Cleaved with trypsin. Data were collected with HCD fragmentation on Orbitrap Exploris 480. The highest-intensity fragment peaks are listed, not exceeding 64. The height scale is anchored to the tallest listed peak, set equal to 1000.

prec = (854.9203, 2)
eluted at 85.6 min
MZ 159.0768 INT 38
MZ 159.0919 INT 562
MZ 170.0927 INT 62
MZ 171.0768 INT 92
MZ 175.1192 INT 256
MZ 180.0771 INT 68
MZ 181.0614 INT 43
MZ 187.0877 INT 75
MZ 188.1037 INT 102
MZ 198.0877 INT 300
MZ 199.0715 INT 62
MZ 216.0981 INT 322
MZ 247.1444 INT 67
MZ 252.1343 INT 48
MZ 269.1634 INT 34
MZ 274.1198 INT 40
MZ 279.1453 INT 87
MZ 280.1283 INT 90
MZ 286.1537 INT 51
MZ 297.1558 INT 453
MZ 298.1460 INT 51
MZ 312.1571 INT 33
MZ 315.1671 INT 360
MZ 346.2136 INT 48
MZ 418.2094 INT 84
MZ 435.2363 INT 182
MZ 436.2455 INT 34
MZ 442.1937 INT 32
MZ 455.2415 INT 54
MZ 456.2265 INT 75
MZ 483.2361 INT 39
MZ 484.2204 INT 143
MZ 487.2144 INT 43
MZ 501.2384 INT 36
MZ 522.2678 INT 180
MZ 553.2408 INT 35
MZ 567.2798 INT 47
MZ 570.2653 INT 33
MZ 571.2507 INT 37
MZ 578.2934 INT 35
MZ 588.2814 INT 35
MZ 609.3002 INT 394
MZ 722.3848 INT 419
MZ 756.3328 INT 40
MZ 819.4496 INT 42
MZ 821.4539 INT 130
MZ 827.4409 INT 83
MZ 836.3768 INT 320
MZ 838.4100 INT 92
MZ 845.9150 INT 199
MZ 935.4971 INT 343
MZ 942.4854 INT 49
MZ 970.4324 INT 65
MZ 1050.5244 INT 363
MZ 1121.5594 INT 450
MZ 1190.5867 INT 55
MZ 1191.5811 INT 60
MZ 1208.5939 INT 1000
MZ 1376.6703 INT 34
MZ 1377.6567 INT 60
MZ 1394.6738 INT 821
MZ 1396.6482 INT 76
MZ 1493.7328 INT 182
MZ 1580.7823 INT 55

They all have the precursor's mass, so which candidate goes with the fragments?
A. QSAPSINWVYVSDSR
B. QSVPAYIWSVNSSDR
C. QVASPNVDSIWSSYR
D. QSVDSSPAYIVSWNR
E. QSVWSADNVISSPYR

E fits best. A count of matched b and y ions gives 4 for A, 6 for B, 2 for C, 6 for D and 16 for E.

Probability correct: 99%
Identified fragments:
internal SA: 159.0768
imm(W): 159.0919
y1: 175.1192
a2: 188.1037
b2-18: 198.0877
b2-17: 199.0715
b2: 216.0981
internal WS: 274.1198
internal VW: 286.1537
b3-18: 297.1558
b3: 315.1671
y3-17: 418.2094
y3: 435.2363
b4-18: 483.2361
b4-17: 484.2204
y4: 522.2678
b5-18: 570.2653
b5-17: 571.2507
b5: 588.2814
y5: 609.3002
y6: 722.3848
b7-18: 756.3328
y7: 821.4539
p-18^2: 845.9150
y8: 935.4971
b9-17: 970.4324
y9: 1050.5244
y10: 1121.5594
y11-18: 1190.5867
y11-18+i: 1191.5811
y11: 1208.5939
y12-18: 1376.6703
y12-17: 1377.6567
y12: 1394.6738
y13: 1493.7328
y14: 1580.7823